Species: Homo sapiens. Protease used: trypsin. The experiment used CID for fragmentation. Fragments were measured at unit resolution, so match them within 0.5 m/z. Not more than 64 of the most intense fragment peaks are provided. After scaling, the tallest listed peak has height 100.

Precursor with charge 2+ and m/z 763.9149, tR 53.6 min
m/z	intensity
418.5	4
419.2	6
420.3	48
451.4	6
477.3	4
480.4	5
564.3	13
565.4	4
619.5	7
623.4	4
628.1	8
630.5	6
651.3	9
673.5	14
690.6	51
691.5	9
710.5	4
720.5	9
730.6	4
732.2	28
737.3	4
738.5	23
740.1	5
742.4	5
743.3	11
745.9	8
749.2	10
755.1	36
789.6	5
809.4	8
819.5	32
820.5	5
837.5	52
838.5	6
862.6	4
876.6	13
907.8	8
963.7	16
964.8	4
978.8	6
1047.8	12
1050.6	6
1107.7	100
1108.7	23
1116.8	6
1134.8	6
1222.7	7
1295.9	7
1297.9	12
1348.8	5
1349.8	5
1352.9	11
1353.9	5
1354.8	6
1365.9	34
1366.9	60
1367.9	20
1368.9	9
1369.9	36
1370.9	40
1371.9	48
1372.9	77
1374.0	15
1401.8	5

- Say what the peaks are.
  480.4 → y4
690.6 → y6 +PL
789.6 → y7 +V
876.6 → y8 +S
963.7 → y9 +S
1050.6 → y10 +S
1107.7 → y11 +G
420.3 → b1 +[TMTpro]-D
477.3 → b2 +G
564.3 → b3 +S
651.3 → b4 +S
738.5 → b5 +S
837.5 → b6 +V
1047.8 → b8 +PL
1134.8 → b9 +S
1352.9 → b11 +FA
673.5 → y6-17
720.5 → b5-18
819.5 → b6-18
1116.8 → b9-18
623.4 → a4
710.5 → a5
755.1 → p-18^2
565.4 → b3 13C
691.5 → y6 13C
820.5 → b6-18 13C
838.5 → b6 13C
964.8 → y9 13C
1108.7 → y11 13C
1353.9 → b11 13C

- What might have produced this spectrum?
  1. [TMTpro]-DGSSSVPLSFAR (99%)

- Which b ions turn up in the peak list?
  b1, b2, b3, b4, b5, b6, b8, b9 and b11.

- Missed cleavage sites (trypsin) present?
  None were missed.

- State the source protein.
  Nucleolar MIF4G domain-containing protein 1 (NOM1, Q5C9Z4), residues 202 to 213.

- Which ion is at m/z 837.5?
  The peak at m/z 837.5 is the ion b6, which here means the first 6 residues (DGSSSV), charge 1+.